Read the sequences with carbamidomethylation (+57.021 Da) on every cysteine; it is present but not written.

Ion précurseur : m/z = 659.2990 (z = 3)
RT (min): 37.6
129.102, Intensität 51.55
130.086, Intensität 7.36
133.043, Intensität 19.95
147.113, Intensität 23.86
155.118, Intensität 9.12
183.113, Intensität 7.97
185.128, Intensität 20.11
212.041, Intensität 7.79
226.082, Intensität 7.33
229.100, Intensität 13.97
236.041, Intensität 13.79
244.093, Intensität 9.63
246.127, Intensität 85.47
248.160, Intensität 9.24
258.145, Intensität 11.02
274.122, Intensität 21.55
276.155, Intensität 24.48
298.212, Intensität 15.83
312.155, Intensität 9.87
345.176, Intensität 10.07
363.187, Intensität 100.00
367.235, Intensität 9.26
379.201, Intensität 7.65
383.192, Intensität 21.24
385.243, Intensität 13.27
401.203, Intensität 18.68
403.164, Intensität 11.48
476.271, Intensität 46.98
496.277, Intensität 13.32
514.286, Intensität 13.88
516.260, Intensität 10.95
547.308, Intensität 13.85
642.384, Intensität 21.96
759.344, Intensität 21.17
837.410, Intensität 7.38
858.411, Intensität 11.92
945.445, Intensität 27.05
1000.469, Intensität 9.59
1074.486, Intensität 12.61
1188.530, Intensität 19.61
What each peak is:
| m/z | ion |
|---|---|
| 147.113 | y1 +K |
| 248.160 | y2 +T |
| 379.201 | y3 +M |
| 516.260 | y4 +H |
| 759.344 | y6 +NE |
| 858.411 | y7 +V |
| 945.445 | y8 +S |
| 1074.486 | y9 +E |
| 1188.530 | y10 +N |
| 274.122 | b2 +CL |
| 403.164 | b3 +E |
| 129.102 | y1-H2O |
| 130.086 | y1-NH3 |
| 133.043 | a1 |
| 246.127 | a2 |
Leading candidate: CLENGTLNESVNEHMTK
Estimated confidence: 99%
Alternative assignments: none
Formula: C79H130N24O31S2
Monoisotopic mass: 1974.8775 Da
Error: -1.2 ppm
Protein: Transcriptional regulator, contains C-terminal CBS domains (Ferpe_0932, H9UC00)
Taxon: Fervidobacterium pennivorans
Order not shown by the fragments: C1-L2, N4-L7, N12-E13

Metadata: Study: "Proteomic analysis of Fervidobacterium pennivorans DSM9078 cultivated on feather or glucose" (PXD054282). The specimen is from Fervidobacterium pennivorans DSM 9078. Conditions of this sample: strain: DSM 9078; genome: CP003260. enzyme=trypsin. Spectrometer: Orbitrap Exploris 480.